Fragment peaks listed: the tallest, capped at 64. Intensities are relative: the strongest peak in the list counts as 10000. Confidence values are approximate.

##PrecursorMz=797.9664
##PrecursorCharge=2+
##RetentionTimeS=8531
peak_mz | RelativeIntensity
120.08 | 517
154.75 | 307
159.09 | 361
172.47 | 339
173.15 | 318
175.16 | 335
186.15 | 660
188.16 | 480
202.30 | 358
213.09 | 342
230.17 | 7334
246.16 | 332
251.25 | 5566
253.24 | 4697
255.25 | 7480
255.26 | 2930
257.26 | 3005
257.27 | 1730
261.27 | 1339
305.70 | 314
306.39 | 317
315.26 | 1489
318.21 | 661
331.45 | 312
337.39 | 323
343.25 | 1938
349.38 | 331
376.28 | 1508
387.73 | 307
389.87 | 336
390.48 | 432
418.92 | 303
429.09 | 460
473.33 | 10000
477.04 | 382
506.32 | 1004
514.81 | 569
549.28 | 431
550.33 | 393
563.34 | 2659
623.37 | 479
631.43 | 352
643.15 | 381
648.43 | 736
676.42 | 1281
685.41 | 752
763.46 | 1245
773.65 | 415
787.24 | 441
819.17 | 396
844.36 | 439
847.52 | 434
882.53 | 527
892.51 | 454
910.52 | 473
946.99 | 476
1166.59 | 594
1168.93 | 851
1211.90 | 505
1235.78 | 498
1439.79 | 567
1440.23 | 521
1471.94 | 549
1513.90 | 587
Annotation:
120.08: Imm-F
230.17: intact tag
315.26: a1
343.25: b1
376.28: y1
473.33: y2
506.32: b2
563.34: b3
648.43: a4
676.42: b4
685.41: y4
763.46: b5
882.53: a6
892.51: b6-H2O
910.52: b6
Possible sequences: {"(tmt)-IYGISFPDPK(tmt)": "confident"}
Mods: a TMT 6/10/11-plex tag on the N-terminus and a TMT 6/10/11-plex tag on K10
Error: +0.6 ppm
Share of listed intensity explained: 42%
Backbone bonds with an ion: 8 of 9
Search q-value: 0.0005
Neutral mass: 1593.918 Da
Stretches of unproven order: P7-D8

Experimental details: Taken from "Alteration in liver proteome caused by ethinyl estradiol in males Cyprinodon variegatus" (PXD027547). The sample originates from Cyprinodon variegatus. The digest was prepared with trypsin. Instrument of acquisition: LTQ Orbitrap Elite.